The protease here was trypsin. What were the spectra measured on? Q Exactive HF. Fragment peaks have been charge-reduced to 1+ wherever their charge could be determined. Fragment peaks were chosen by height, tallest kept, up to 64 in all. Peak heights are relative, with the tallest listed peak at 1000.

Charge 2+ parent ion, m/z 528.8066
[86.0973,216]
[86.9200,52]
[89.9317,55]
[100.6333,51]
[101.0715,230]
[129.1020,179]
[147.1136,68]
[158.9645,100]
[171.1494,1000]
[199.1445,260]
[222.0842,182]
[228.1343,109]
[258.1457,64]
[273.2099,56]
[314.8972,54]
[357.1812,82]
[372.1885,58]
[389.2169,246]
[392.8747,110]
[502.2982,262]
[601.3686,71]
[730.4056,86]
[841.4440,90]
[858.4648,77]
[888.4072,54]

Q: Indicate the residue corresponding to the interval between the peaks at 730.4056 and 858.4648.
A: gap=128.0592; residue=glutamine (Q); residue mass=128.0586

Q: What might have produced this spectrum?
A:
- VVQEVLNQK (0.99)

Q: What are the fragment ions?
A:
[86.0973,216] [L/I immonium]
[86.9200,52] [n/a]
[89.9317,55] [n/a]
[100.6333,51] [n/a]
[101.0715,230] [Q immonium]
[129.1020,179] [y1-H2O]
[147.1136,68] [y1]
[158.9645,100] [n/a]
[171.1494,1000] [a2]
[199.1445,260] [b2]
[222.0842,182] [n/a]
[228.1343,109] [internal-VQ]
[258.1457,64] [y2-NH3]
[273.2099,56] [n/a]
[314.8972,54] [n/a]
[357.1812,82] [n/a]
[372.1885,58] [y3-NH3]
[389.2169,246] [y3]
[392.8747,110] [n/a]
[502.2982,262] [y4]
[601.3686,71] [y5]
[730.4056,86] [y6]
[841.4440,90] [y7-NH3]
[858.4648,77] [y7]
[888.4072,54] [n/a]

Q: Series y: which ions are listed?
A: y1, y3, y4, y5, y6 and y7.